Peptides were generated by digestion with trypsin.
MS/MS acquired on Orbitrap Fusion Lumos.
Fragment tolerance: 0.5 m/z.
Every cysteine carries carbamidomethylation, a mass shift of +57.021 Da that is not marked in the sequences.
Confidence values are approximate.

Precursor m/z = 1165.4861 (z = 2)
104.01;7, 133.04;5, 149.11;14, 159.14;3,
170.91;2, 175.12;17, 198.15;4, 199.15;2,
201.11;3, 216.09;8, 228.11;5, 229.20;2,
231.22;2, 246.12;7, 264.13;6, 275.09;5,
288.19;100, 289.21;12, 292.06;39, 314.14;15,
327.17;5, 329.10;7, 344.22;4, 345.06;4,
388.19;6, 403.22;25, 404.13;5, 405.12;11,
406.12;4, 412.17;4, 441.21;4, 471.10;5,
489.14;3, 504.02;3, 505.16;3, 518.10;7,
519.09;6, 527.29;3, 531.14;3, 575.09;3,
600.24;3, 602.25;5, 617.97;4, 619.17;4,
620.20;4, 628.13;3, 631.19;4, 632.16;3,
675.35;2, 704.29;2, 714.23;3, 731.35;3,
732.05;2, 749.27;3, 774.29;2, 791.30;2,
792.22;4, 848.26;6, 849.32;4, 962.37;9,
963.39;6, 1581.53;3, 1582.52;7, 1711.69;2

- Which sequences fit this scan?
  MCINTEWGGFGDNGCIDDIR
Reliability: 0.99

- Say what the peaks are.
  W immonium = 159.14, y1 = 175.12, a2 = 264.13, y2 = 288.19, b2 = 292.06, y3 = 403.22, y3 13C = 404.13, b3 = 405.12, b3 13C = 406.12, y4 = 518.10, b5-H2O = 602.25, b5 = 620.20, y5 = 631.19, b6-H2O = 731.35, b6 = 749.27, y6-NH3 = 774.29, y6 = 791.30, y7 = 848.26, y7 13C = 849.32, y8 = 962.37

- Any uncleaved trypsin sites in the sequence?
  There are none.